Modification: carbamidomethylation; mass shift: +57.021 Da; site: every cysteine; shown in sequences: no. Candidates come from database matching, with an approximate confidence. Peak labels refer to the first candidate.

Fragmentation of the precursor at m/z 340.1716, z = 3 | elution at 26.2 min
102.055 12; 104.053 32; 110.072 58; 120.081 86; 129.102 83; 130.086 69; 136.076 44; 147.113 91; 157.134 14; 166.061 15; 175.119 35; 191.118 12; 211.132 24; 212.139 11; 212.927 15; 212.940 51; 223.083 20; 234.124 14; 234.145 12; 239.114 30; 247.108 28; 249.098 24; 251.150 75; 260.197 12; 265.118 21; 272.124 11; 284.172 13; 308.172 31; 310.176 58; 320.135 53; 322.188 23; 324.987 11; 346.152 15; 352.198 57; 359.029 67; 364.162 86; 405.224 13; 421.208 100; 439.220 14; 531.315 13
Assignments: immonium E = 102.055, immonium M = 104.053, immonium H = 110.072, y1-H2O+ = 129.102, y1-NH3+ = 130.086, immonium Y = 136.076, y1+ = 147.113, internal HT = 239.114, b2+ = 251.150, y2+ = 310.176, b3+ = 352.198, y3-H2O+ = 421.208, y3+ = 439.220
Ranking:
* IHTPMEYK (confident)
Mods: none
Chemical formula: C46H71N11O13S
Precursor mass error: -2.3 ppm
Share of listed intensity explained: 50%
Bond coverage: 5 of 7
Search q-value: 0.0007

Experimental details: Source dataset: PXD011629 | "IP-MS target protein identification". The sample: material: SDS-PAGE gel band of immunoprecipitate; treatment: immunoprecipitation with monoclonal antibody; extract: antibody pull-down, in-gel digest. Protein digestion was performed with trypsin. Fragmentation used: HCD.